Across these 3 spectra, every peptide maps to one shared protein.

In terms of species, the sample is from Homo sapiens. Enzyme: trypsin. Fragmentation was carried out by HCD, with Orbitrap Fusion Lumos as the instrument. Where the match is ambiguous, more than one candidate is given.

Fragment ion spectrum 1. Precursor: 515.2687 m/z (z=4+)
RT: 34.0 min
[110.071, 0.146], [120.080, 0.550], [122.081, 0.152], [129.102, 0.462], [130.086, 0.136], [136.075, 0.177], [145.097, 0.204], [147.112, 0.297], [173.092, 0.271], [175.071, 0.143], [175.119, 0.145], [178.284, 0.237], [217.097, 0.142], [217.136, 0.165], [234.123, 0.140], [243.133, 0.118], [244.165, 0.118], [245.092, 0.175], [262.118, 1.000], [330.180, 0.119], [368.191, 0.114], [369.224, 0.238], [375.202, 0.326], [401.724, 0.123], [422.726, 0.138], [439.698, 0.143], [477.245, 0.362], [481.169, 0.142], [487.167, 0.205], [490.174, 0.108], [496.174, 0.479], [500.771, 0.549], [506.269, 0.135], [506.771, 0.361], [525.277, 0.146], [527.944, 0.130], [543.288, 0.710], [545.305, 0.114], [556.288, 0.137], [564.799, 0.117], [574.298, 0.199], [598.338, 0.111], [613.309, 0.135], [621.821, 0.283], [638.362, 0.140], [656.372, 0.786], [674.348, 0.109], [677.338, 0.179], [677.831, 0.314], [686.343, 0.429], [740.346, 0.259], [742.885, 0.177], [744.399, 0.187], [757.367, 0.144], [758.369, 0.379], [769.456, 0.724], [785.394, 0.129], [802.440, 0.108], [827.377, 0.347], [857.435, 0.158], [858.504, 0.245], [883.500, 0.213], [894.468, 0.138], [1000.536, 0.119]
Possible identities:
1) SKNFPLENQGVC[Carbamidomethyl]RPNGLK	secure
What each peak is: 120.080 (imm F), 129.102 (y1-H2O), 130.086 (y1-NH3), 147.112 (y1), 330.180 (b3), 422.726 (y7(2+)), 477.245 (b4), 500.771 (y9(2+)), 527.944 (y14(3+)), 556.288 (b5-H2O), 564.799 (y10(2+)), 574.298 (b5), 613.309 (y11-NH3(2+)), 621.821 (y11(2+)), 677.338 (y12-H2O(2+)), 677.831 (y12-NH3(2+)), 686.343 (y12(2+)), 742.885 (y13(2+)), 757.367 (b13-NH3(2+)), 1000.536 (y9)

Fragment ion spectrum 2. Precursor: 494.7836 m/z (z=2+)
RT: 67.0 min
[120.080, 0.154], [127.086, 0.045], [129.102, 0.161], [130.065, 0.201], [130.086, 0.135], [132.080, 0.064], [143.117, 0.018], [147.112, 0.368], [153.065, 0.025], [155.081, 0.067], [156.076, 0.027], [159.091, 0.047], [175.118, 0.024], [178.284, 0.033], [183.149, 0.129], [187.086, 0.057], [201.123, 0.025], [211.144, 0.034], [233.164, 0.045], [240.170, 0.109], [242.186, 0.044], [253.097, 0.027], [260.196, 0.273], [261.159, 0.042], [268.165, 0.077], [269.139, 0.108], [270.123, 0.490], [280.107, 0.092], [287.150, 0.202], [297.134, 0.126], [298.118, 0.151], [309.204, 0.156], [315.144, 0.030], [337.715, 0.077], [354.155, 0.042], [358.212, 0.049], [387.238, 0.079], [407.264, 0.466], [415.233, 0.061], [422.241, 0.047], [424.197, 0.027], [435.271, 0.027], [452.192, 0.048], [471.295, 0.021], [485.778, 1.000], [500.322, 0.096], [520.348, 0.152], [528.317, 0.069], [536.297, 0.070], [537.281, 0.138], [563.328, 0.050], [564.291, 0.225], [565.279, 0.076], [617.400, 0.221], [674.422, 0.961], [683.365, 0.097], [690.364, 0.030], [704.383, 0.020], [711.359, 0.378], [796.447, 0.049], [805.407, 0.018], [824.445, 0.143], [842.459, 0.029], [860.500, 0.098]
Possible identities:
1) QWGPIFLK	secure
What each peak is: 120.080 (imm F), 127.086 (int GP-CO), 129.102 (y1-H2O), 130.086 (y1-NH3), 147.112 (y1), 155.081 (int GP), 159.091 (imm W), 183.149 (int PI-CO), 211.144 (int PI), 233.164 (int IF-CO), 242.186 (y2-H2O), 260.196 (y2), 261.159 (int IF), 268.165 (int GPI), 287.150 (a2), 297.134 (b2-H2O), 298.118 (b2-NH3), 309.204 (y5(2+)), 315.144 (b2), 337.715 (y6(2+)), 354.155 (b3-H2O), 358.212 (int PIF), 407.264 (y3), 415.233 (int GPIF), 422.241 (y7-NH3(2+)), 452.192 (b4-NH3), 471.295 (int PIFL), 485.778 (precursor-H2O(2+)), 520.348 (y4), 564.291 (b5-H2O), 565.279 (b5-NH3), 617.400 (y5), 674.422 (y6), 711.359 (b6-H2O), 824.445 (b7-H2O), 842.459 (b7), 860.500 (y7)

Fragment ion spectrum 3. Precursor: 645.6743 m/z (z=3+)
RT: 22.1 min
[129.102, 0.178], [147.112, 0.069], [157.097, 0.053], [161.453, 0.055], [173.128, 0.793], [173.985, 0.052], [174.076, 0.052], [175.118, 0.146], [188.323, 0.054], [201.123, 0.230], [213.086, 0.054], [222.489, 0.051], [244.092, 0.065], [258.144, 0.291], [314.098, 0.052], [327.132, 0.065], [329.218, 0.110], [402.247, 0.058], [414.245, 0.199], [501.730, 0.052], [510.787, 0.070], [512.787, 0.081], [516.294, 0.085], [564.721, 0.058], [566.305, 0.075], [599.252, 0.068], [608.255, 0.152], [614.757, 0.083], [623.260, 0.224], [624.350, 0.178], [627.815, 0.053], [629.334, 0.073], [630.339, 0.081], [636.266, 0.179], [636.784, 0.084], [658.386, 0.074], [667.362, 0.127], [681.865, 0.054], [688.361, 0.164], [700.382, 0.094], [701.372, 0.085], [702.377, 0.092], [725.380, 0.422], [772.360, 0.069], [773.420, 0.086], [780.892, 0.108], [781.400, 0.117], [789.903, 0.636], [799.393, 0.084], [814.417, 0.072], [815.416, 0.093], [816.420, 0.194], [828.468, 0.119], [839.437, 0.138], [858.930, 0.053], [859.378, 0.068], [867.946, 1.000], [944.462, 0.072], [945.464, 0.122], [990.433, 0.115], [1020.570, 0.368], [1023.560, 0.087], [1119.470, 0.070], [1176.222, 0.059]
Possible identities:
1) SLGVESDVQPQKHVQQR	secure
What each peak is: 129.102 (int GV-CO), 157.097 (int GV), 173.128 (a2), 175.118 (y1), 201.123 (b2), 258.144 (b3), 510.787 (y8(2+)), 566.305 (y9-NH3(2+)), 624.350 (y10(2+)), 667.362 (y5), 681.865 (y11(2+)), 725.380 (y12(2+)), 780.892 (y13-H2O(2+)), 781.400 (y13-H2O(2+) 13C), 789.903 (y13(2+)), 839.437 (y14(2+)), 867.946 (y15(2+)), 1020.570 (y8)

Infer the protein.
Stonin-1 (STON1, Q9Y6Q2).

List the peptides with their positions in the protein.
SKNFPLENQGVCRPNGLK (24-41), QWGPIFLK (293-300), SLGVESDVQPQKHVQQR (689-705).

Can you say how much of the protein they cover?
The coverage comes to 43 of 735 residues, or 6%.